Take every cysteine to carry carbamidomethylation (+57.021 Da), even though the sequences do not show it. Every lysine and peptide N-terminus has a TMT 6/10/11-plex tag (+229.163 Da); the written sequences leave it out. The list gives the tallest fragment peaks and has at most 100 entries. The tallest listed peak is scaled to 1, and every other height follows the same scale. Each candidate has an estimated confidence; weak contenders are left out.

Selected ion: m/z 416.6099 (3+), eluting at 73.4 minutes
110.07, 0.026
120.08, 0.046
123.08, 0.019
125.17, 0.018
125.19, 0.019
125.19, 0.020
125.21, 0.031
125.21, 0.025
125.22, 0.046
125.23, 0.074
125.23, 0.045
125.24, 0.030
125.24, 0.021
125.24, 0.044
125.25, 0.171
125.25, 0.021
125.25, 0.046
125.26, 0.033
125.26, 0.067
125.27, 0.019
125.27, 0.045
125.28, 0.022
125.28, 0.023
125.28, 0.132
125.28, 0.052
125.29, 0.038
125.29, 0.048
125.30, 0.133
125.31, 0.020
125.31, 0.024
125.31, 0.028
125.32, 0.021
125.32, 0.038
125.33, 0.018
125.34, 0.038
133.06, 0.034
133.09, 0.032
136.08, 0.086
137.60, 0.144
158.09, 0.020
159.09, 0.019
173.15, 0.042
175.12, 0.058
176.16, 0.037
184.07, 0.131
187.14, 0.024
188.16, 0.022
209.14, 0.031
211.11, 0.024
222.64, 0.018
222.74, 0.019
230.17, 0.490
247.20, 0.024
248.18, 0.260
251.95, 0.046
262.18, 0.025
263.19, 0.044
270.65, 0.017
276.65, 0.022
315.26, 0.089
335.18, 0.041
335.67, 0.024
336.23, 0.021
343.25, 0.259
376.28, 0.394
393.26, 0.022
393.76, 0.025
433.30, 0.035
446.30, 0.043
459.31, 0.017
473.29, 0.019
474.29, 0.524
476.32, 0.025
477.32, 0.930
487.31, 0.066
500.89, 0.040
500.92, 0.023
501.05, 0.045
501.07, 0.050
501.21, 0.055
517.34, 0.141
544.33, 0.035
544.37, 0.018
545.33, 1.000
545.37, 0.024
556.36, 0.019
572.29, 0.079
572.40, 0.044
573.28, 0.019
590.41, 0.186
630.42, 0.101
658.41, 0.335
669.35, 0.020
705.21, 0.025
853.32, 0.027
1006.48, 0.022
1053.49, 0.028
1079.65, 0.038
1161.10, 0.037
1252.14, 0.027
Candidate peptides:
- IMALITK	0.98
Theoretical neutral mass: 1246.8089 Da
Precursor mass error: -0.8 ppm
Source protein: ST13 Hsp70 interacting protein (st13, A0A8C5F3W4)
Protein positions: 381-387
Species: Gadus morhua
Precursor neutral mass: 1246.808 Da
Residues the ladder does not order: none
Peak assignments: b3 at 545.33 | y2 at 477.32 | b2 at 474.29 | intact tag at 230.17 | y1 at 376.28 | b4 at 658.41 | b1 at 343.25 | y3 at 590.41 | a3 at 517.34 | a4 at 630.42 | a1 at 315.26 | y3-H2O at 572.40 | a2 at 446.30 | y2-H2O at 459.31

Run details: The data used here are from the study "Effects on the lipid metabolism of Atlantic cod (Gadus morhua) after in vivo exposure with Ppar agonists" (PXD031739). The sample analysed here came from Gadus morhua. Juvenile male Atlantic cod were injected with the Ppar agonists WY-14,643 or GW501516 at low and high dose, or with solvent control. Liver proteomics with TMT 10-plex labelling was used to study effects on lipid metabolism. Conditions of this sample: material: liver. Digestion protease: trypsin. The mass spectrometer used was Q Exactive, with HCD as the fragmentation method.